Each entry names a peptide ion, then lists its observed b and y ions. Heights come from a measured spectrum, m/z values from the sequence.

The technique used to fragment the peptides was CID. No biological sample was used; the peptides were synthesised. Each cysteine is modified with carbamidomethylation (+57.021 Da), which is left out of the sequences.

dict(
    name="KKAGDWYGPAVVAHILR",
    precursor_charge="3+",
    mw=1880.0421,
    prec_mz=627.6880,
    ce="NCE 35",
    Mz=[175.119, 193.132, 201.147, 257.197, 269.677, 288.203, 305.195, 328.234, 354.729, 385.256, 401.287, 404.264, 425.216, 488.309, 500.283, 502.253, 516.819, 537.772, 538.346, 587.306, 609.383, 636.840, 672.359, 686.362, 691.391, 708.452, 740.888, 748.904, 777.415, 797.430, 807.520, 812.933, 849.425, 853.972, 876.981, 878.557, 906.447, 975.610, 1003.500, 1032.631, 1074.537, 1173.605, 1195.695, 1272.674, 1343.711],
    intensity=[0.002, 0.005, 0.012, 0.027, 0.038, 0.083, 0.046, 0.033, 0.017, 0.027, 0.073, 0.068, 0.024, 0.157, 0.127, 0.046, 0.161, 0.245, 0.357, 0.320, 1.000, 0.037, 0.137, 0.105, 0.210, 0.306, 0.107, 0.063, 0.104, 0.185, 0.141, 0.223, 0.101, 0.148, 0.281, 0.086, 0.099, 0.070, 0.015, 0.085, 0.034, 0.028, 0.018, 0.005, 0.008],
    label=["y1+", "b4++", "y3++", "b2+", "y4++", "y2+", "y5++", "b3+", "y6++", "b4+", "y3+", "y7++", "b7++", "y9++", "b5+", "b9++", "y10++", "b10++", "y4+", "b11++", "y5+", "b12++", "b13++", "b6+", "y12++", "y6+", "b14++", "y13++", "y14++", "b15++", "y7+", "y15++", "b7+", "b16++", "y16++", "y8+", "b8+", "y9+", "b9+", "y10+", "b10+", "b11+", "y11+", "b12+", "b13+"]
)

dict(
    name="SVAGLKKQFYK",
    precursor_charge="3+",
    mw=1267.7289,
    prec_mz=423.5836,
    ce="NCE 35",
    Mz=[147.113, 187.108, 229.126, 258.145, 278.676, 293.155, 310.176, 315.166, 342.724, 357.203, 428.250, 457.245, 477.792, 480.287, 506.303, 541.821, 556.345, 561.819, 585.303, 591.356, 684.440, 713.398, 812.499, 841.493, 954.577],
    intensity=[0.002, 0.066, 0.001, 0.007, 0.001, 0.002, 0.002, 0.001, 0.001, 0.004, 0.001, 0.003, 0.011, 0.001, 0.055, 1.000, 0.001, 0.003, 0.004, 0.011, 0.002, 0.003, 0.001, 0.001, 0.002],
    label=["y1+", "b2+", "y3++", "b3+", "b6++", "y4++", "y2+", "b4+", "b7++", "y5++", "b5+", "y3+", "y7++", "b9++", "y8++", "y9++", "b6+", "b10++", "y4+", "y10++", "b7+", "y5+", "b8+", "y6+", "y7+"]
)

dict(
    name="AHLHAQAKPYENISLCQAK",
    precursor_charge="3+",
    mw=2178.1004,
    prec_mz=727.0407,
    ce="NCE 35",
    Mz=[209.103, 218.150, 230.127, 265.645, 310.165, 322.187, 329.675, 346.208, 365.193, 410.223, 429.241, 459.246, 467.245, 477.767, 506.239, 530.283, 559.299, 613.298, 619.323, 623.820, 658.342, 661.824, 680.841, 706.355, 725.872, 729.379, 737.383, 761.390, 780.900, 819.439, 825.419, 837.442, 857.474, 860.938, 917.457, 933.482, 954.527, 981.486, 1017.005, 1062.525, 1117.590, 1225.588, 1246.633, 1322.641, 1360.676, 1450.736, 1521.773, 1720.869],
    intensity=[0.143, 0.049, 0.009, 0.017, 0.005, 0.385, 0.032, 0.035, 0.022, 0.027, 0.073, 0.203, 0.054, 0.063, 0.202, 0.234, 0.125, 0.149, 0.232, 0.186, 0.339, 0.867, 0.149, 1.000, 0.007, 0.043, 0.101, 0.168, 0.118, 0.284, 0.273, 0.191, 0.447, 0.810, 0.105, 0.361, 0.022, 0.179, 0.263, 0.226, 0.031, 0.103, 0.009, 0.480, 0.002, 0.011, 0.022, 0.005],
    label=["b2+", "y2+", "b4++", "b5++", "y5++", "b3+", "b6++", "y3+", "b7++", "y7++", "b8++", "b4+", "y8++", "b9++", "y4+", "b5+", "b10++", "y10++", "y5+", "b11++", "b6+", "y11++", "b12++", "y6+", "y12++", "b7+", "b13++", "y13++", "b14++", "y7+", "y14++", "b15++", "b8+", "y15++", "b16++", "y8+", "b9+", "b17++", "b18++", "y9+", "b10+", "y10+", "b11+", "y11+", "b12+", "y12+", "y13+", "y15+"]
)